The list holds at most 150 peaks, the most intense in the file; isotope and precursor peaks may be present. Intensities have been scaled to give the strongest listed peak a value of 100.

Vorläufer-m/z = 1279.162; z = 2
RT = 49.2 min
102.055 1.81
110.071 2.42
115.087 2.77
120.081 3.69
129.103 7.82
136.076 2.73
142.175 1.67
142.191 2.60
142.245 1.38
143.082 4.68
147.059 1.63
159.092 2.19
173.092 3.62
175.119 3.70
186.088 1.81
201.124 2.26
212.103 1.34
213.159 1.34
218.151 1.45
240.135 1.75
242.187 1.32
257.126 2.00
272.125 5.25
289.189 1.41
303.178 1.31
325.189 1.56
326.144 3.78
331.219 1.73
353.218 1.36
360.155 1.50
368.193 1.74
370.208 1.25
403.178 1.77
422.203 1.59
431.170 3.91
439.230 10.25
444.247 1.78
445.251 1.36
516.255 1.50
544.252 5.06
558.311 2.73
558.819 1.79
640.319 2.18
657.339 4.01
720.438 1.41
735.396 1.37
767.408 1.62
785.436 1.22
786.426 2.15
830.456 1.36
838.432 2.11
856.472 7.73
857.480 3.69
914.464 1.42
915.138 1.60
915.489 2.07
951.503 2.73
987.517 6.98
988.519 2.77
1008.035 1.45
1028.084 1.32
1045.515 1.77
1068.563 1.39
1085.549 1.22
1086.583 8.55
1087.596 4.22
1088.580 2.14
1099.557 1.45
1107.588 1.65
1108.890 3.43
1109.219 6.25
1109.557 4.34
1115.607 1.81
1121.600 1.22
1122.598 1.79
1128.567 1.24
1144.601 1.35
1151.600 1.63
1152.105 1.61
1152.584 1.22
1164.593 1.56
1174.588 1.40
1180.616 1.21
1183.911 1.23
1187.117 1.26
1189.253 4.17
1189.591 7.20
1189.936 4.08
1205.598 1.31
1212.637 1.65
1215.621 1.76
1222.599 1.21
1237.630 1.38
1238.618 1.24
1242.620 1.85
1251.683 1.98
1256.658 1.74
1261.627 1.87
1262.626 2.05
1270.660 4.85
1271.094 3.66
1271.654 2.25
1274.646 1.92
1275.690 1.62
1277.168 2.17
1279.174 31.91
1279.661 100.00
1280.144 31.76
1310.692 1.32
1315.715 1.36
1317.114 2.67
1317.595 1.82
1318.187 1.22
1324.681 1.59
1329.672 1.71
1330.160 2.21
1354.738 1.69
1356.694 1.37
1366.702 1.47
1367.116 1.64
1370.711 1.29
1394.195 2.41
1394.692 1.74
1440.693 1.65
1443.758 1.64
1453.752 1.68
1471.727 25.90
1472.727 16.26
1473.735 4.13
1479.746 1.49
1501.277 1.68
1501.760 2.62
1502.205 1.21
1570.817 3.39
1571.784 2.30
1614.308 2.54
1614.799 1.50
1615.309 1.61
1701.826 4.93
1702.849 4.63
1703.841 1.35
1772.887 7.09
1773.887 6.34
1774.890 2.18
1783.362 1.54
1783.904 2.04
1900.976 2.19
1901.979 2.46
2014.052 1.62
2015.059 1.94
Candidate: ANAC[Propionamide]ILKAMVPLSEMFGYSTAIR
How sure: 90%
Mods: propionamide on C4; Monoisotopic mass: 2556.2903 Da; Explained intensity: 28%; Taxon: Akkermansia muciniphila; Measured neutral mass: 2556.309 Da; Order taken from the database: A1-N2, P11-E14, G17-I22
Peak assignments: y13 1471.73, y13 isotope 1472.73, b10 1086.58, b8 856.47, y16 1772.89, b9 987.52, y16 isotope 1773.89, b5 544.25, y15 1701.83, precursor-17^2+ 1270.66, b10 isotope 1087.60, y13 2nd isotope 1473.74, b6 657.34, b4 431.17, y1 175.12, b8 isotope 857.48, immonium F 120.08, y14 1570.82, b9 isotope 988.52, immonium Y 136.08, y17 isotope 1901.98, y17 1900.98, y16 2nd isotope 1774.89, b6-17 640.32, b3 257.13, y18 isotope 2015.06, immonium E 102.06, b2 186.09, a4 403.18, y9 1045.52, y7 767.41, y18 2014.05, b13-17 1366.70, y8 914.46, b10-18 1068.56, b7 785.44

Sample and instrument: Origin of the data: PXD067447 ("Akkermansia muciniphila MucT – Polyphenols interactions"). Sample origin: Akkermansia muciniphila ATCC BAA-835. The sample: strain: MucT (ATCC BAA-835); material: cells; medium: basal medium; treatment: vehicle control; time: 12 h. Proteolysis: trypsin. Fragmentation was carried out by HCD, with Orbitrap Exploris 480 as the instrument.